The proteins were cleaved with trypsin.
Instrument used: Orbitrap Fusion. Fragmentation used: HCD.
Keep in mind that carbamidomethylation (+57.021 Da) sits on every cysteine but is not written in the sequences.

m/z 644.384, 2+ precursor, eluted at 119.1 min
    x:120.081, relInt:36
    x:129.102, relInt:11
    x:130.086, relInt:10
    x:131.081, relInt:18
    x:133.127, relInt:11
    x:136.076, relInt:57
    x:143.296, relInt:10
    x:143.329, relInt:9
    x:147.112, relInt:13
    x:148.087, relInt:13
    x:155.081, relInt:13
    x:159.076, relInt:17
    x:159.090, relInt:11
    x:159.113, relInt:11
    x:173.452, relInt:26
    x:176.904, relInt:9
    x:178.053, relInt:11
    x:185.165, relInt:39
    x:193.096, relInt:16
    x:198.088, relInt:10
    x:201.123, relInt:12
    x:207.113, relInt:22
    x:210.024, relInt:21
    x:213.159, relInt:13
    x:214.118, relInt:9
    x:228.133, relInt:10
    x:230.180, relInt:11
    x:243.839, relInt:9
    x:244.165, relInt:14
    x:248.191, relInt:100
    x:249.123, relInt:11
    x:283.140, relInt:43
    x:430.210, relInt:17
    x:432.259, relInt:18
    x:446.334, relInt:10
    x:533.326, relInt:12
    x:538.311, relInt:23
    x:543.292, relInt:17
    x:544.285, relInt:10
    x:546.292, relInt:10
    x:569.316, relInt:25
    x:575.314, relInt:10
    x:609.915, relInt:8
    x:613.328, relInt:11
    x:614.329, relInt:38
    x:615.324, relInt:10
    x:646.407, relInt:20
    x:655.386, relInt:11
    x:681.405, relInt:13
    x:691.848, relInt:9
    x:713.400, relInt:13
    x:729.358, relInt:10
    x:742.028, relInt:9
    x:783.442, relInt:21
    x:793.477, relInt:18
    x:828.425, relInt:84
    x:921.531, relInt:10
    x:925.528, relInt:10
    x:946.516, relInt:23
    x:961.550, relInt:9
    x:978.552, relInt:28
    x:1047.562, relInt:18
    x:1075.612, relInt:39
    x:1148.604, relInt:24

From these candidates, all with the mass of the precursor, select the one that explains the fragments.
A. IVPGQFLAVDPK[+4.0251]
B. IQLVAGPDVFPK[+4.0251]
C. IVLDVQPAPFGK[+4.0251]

A fits best. How many b and y ions match? 9 for A, 1 for B and 3 for C.

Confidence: almost certain, 99%
What each peak is: 248.191 is y2; 283.140 is int(PGQ); 185.165 is a2; 1075.612 is y10; 614.329 is int(PGQFLA); 120.081 is immonium F; 978.552 is y9; 538.311 is y10²⁺; 646.407 is y6; 793.477 is y7; 430.210 is int(PGQF); 543.292 is int(PGQFL); 213.159 is b2; 533.326 is y5; 133.127 is y1-H2O; 230.180 is y2-H2O; 921.531 is y8